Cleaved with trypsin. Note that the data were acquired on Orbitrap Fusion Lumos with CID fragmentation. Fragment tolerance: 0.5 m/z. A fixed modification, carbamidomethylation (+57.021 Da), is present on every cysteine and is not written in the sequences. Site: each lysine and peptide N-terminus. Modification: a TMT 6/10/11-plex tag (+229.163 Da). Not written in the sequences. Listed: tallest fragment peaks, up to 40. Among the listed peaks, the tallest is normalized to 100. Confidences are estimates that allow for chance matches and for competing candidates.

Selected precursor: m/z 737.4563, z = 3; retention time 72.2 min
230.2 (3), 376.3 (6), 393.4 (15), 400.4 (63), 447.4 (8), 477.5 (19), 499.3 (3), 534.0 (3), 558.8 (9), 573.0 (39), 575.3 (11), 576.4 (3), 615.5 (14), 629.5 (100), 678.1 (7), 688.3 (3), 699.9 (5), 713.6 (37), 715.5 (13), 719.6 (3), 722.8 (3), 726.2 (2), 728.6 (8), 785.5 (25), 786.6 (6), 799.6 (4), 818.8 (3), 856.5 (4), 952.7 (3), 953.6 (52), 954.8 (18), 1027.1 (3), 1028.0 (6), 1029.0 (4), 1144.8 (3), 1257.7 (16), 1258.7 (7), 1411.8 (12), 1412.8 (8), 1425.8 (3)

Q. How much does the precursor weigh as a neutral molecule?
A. 2209.347 Da; that is (m/z − 1.00728) times 3.

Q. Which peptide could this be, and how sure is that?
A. PKDPTFIPAPIQAK
P(correct): 99%

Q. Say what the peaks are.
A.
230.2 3 unknown
376.3 6 y1
393.4 15 y5++
400.4 63 b3++
447.4 8 y2
477.5 19 y7++
499.3 3 b5++
534.0 3 y8++
558.8 9 unknown
573.0 39 b6++
575.3 11 y3
576.4 3 y3 isotope
615.5 14 unknown
629.5 100 b7++
678.1 7 b8++
688.3 3 y4
699.9 5 unknown
713.6 37 b9++
715.5 13 unknown
719.6 3 unknown
722.8 3 unknown
726.2 2 unknown
728.6 8 unknown
785.5 25 y5
786.6 6 y5 isotope
799.6 4 b3
818.8 3 b11++
856.5 4 y6
952.7 3 unknown
953.6 52 y7
954.8 18 y7 isotope
1027.1 3 unknown
1028.0 6 unknown
1029.0 4 unknown
1144.8 3 b6
1257.7 16 b7
1258.7 7 b7 isotope
1411.8 12 y11
1412.8 8 y11 isotope
1425.8 3 b9

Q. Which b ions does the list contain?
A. b3, b5, b6, b7, b8, b9 and b11.

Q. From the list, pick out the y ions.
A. y1, y2, y3, y4, y5, y6, y7, y8 and y11.